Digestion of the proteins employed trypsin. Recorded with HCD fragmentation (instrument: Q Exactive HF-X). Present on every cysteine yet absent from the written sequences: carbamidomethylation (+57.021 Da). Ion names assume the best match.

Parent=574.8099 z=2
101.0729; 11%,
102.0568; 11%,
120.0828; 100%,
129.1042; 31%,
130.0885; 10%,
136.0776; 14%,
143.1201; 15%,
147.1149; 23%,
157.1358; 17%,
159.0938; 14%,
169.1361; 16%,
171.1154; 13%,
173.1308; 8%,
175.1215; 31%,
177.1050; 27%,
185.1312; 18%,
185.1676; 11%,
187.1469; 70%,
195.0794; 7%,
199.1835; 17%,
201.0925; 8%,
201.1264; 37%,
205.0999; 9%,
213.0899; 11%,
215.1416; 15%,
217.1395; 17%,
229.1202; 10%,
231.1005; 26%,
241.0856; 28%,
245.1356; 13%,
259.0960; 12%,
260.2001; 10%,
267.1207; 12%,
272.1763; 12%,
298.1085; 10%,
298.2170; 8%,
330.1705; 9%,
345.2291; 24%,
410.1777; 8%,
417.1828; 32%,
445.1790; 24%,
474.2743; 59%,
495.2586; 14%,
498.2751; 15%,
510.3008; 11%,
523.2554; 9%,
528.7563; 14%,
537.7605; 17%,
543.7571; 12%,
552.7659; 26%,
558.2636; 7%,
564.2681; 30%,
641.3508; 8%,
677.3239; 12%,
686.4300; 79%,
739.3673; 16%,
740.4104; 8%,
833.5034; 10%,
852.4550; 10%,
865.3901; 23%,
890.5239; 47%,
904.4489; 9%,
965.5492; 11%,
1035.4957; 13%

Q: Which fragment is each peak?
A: a1 (102.0568), immonium F (120.0828), y1 (175.1215), a2 (231.1005), b2-18 (241.0856), b2 (259.0960), b3-18 (298.1085), y3 (345.2291), b4-18 (445.1790), y4 (474.2743), b5-18 (558.2636), y6 (686.4300), y7 (833.5034), y8 (890.5239)

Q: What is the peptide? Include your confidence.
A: EEGFLVEAVR, probability 0.99